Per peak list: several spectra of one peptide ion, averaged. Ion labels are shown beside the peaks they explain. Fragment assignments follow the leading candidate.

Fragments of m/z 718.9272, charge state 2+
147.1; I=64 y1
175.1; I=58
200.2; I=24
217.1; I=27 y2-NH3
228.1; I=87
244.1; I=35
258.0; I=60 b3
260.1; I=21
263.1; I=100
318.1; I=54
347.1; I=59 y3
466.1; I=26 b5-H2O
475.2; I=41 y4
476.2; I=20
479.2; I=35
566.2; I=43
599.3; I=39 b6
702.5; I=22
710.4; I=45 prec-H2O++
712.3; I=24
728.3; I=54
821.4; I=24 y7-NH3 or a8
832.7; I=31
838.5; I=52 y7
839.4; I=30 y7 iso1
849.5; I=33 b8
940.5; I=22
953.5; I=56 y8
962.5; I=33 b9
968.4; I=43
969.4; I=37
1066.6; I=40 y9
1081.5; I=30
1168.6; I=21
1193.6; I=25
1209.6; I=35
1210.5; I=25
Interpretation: VASLLDHLIQLSK (confidence 0.99)
Mods: none
Formula: C65H113N17O19
Monoisotopic mass: 1435.8399 Da
Intensity explained: 43%
Cleavages seen: 8 of 12

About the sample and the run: Sample species: Zea mays. Precursor fragmentation: HCD. Fragment tolerance: 0.5 m/z.